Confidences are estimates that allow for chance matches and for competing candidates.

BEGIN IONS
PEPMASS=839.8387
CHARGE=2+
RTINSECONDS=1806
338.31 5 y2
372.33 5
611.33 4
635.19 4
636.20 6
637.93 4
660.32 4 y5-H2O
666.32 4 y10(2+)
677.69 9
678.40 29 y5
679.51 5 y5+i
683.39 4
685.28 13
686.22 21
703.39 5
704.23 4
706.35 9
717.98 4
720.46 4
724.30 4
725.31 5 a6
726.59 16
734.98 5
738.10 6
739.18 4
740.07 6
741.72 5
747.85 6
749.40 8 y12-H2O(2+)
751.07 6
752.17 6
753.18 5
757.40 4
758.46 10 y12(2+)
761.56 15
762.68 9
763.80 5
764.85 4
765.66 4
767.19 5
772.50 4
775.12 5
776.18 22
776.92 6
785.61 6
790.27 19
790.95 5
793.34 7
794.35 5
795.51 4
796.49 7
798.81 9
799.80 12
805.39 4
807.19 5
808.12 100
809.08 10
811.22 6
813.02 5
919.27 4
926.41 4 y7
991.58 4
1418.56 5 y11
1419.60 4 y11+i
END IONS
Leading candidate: YPSM[Oxidation]EETM[Oxidation]PENYR
ID confidence: 0.98
Alternative assignments: none in contention
Chemical formula: C70H103N17O27S2
Calculated mass: 1677.6651 Da
Bond coverage: 6 of 12
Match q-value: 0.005
Protein: pyruvate, phosphate dikinase (TCDM_00696, V5BBD4)
Stretches of unproven order: M4-E6, T7-M8, P9-N11, Y12-R13

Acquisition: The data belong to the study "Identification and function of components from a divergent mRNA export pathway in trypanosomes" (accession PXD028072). Sample organism: Trypanosoma cruzi Dm28c. Conditions of this sample: strain: Dm28c; genotype: wild type. Cleavage enzyme: trypsin. Note that the instrument was LTQ Orbitrap XL ETD. Expect fragment mass errors of up to 0.5 m/z.